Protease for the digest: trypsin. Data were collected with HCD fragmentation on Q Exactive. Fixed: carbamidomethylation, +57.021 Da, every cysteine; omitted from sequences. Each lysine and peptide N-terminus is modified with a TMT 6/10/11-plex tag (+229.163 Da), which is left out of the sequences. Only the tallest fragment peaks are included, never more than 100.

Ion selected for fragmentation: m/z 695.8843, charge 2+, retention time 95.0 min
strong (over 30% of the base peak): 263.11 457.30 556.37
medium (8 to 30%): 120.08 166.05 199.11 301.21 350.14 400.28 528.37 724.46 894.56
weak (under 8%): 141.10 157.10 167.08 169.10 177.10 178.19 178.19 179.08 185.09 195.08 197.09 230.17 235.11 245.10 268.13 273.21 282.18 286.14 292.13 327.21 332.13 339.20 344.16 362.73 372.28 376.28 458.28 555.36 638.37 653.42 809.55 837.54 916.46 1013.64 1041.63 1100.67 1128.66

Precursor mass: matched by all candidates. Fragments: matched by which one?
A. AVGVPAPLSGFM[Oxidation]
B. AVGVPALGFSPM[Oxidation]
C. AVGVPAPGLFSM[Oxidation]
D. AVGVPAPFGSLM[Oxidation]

Pick B, AVGVPALGFSPM[Oxidation]. For the b and y ions, the match counts are 7 for A, 13 for B, 7 for C and 7 for D.

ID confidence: 0.95
Ion assignments:
263.11: y2
556.37: b4
457.30: b3
528.37: a4
166.05: y1
724.46: b6
199.11: y2-CH4SO
894.56: b8
400.28: b2
301.21: b1
350.14: y3
120.08: immonium F
837.54: b7
230.17: whole tag
185.09: internal SP
1041.63: b9
169.10: internal PA
157.10: internal VG
273.21: a1
1013.64: a9
372.28: a2
282.18: internal PAL
339.20: internal PALG
809.55: a7
332.13: y3-H2O
653.42: b5
141.10: internal PA-CO
1100.67: a10
286.14: y3-CH4SO
245.10: y2-H2O
167.08: internal SP-H2O
1128.66: b10
292.13: internal GFS
235.11: internal FS
916.46: y9-H2O